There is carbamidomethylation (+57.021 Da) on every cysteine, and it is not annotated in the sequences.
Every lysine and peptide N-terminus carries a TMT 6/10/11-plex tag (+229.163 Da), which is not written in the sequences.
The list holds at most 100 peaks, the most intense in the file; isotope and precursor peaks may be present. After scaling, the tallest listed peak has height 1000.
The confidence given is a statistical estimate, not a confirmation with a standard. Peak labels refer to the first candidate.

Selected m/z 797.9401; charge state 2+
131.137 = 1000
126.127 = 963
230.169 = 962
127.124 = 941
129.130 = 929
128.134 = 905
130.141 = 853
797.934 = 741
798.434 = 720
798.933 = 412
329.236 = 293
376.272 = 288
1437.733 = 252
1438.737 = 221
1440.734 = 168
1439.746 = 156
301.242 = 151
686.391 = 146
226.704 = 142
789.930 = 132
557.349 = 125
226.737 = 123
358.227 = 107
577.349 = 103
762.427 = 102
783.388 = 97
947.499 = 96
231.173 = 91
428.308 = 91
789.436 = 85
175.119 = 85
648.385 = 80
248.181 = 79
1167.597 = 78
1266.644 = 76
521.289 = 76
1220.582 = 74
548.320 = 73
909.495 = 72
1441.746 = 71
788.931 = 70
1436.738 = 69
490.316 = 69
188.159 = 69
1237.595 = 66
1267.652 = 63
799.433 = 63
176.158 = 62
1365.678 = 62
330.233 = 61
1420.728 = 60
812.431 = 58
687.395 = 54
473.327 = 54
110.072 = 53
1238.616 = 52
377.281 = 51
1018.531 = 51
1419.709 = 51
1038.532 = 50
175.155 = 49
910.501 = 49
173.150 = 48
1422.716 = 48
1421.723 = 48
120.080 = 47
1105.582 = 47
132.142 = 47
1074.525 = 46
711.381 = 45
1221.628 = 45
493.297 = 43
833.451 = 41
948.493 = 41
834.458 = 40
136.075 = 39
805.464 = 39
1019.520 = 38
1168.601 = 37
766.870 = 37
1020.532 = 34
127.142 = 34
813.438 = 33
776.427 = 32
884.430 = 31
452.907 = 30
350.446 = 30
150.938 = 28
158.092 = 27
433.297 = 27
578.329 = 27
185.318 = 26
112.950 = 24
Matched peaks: y1 376.27, y2 490.32, y3 577.35, y4 648.39, y5 762.43, y6 909.50, y7 1038.53, y8 1167.60, y9 1266.64, b1 329.24, b2 428.31, b3 557.35, b4 686.39, b5 833.45, b6 947.50, b7 1018.53, b8 1105.58, a1 301.24, a5 805.46, parent-H2O++ 788.93, parent-NH3++ 789.44, parent++ 797.93, immonium F 120.08, cleaved tag 230.17, reporter 126.13, reporter 127.12, reporter 128.13, reporter 129.13, reporter 130.14, reporter 131.14, reporter isotope 132.14, cleaved tag isotope 231.17, y1 isotope 377.28, b4 isotope 687.40, parent-NH3++ isotope 789.93, parent++ isotope 798.43, parent++ 2nd isotope 798.93, parent++ 3rd isotope 799.43, b5 isotope 834.46, y6 isotope 910.50, b6 isotope 948.49, b7 isotope 1019.52, b7 2nd isotope 1020.53, y8 isotope 1168.60, y9 isotope 1267.65
Hits:
1) VVEEFNASNK: 99%
Formula: C65[13C]8H117N15[15N]2O22
Mass error: -7.0 ppm
Matched intensity: 78%
Bond coverage: 9 of 9
Precursor neutral mass: 1593.866 Da

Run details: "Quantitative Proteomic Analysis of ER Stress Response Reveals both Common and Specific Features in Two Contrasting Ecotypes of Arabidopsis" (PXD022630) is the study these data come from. The sample is from Arabidopsis thaliana. Experimental condition: material: whole seedlings. The digest was prepared with trypsin. The spectra come from Q Exactive, and fragmentation was by HCD.